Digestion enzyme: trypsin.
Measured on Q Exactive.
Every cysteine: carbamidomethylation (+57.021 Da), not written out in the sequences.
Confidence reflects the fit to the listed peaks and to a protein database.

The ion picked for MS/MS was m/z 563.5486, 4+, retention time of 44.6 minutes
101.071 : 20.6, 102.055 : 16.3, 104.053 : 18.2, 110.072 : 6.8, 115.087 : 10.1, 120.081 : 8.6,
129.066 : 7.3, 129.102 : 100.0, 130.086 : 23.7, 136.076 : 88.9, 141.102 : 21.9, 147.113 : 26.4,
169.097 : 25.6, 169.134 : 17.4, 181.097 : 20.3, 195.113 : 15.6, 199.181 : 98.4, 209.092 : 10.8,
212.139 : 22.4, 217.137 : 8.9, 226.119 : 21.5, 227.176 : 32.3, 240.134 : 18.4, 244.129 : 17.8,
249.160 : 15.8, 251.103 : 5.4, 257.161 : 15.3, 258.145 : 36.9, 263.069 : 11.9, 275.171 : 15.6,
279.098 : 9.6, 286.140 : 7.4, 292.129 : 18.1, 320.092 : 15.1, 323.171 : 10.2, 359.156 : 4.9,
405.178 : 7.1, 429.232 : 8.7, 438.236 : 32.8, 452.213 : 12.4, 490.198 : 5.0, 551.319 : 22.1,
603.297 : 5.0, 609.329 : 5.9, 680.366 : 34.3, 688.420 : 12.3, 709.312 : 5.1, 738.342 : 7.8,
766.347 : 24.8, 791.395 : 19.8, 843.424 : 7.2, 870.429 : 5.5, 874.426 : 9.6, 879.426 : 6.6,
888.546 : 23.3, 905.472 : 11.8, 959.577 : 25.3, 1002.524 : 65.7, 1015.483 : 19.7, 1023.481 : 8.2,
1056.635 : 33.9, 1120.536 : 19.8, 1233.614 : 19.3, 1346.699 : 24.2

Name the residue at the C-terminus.
Lysine, symbol K.

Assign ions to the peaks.
101.071 imm Q, 102.055 imm E, 104.053 imm M, 129.102 y1-18, 130.086 y1-17, 136.076 imm Y, 147.113 y1, 195.113 int PP, 199.181 a2, 226.119 int PQ, 227.176 b2, 244.129 int DK, 251.103 int DY-28, 257.161 y2-18, 258.145 y2-17, 275.171 y2, 279.098 int DY, 292.129 int YQ, 323.171 int PPQ, 359.156 int DKD, 438.236 y3, 452.213 int EPPQ, 490.198 int MDKD, 551.319 y4, 680.366 y5, 791.395 y6-17, 879.426 b7, 905.472 y7, 1002.524 y8, 1346.699 b11

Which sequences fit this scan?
{"LLMDKDYIKEPPQELYQK": "confident"}
Likely also present: APASISEVLIK [z=2] - 169.097 b2, 240.134 b3, 688.420 y6, 888.546 y8, 959.577 y9, 1056.635 y10